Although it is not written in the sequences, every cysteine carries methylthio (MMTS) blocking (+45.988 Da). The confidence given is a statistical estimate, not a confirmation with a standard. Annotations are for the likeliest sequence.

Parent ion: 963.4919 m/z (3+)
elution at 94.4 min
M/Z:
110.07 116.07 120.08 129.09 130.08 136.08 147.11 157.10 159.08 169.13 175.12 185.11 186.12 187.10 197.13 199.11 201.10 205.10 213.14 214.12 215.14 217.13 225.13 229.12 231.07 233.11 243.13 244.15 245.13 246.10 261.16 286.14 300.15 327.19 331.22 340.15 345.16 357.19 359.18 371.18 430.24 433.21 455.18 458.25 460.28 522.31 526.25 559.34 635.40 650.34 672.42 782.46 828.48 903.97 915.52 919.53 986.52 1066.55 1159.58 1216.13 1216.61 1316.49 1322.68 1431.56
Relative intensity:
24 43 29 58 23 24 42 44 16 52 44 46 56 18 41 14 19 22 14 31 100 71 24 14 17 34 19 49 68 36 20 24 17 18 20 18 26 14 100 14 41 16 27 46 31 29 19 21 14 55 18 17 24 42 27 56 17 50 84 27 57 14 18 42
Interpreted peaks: 175.12 y1, 522.31 y4, 635.40 y5, 782.46 y6, 919.53 y7, 903.97 y15++, 1066.55 y18++, 1159.58 y20++, 1216.13 y21++, 1322.68 y23++, 245.13 b2, 359.18 b3, 458.25 b4, 217.13 a2, 345.16 internal-MNV, 110.07 immonium H, 120.08 immonium F
Matches: {"IMNVIGEPIDERGDITTDHFLPIHR": "probable, 90%"}
Modified residues: none | Chemical formula: C127H202N36O39S | Monoisotopic mass: 2887.4651 Da | Precursor mass error: -3.9 ppm | Bond coverage: 11 of 24 | Protein's organism: Solanum tuberosum | Observed mass: 2887.454 Da

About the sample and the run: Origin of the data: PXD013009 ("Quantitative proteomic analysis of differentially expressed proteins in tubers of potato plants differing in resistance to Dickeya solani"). The origin of the sample is Solanum tuberosum. Sample details: material: tuber tissue. Protease for the digest: trypsin. MS/MS acquired on Q Exactive.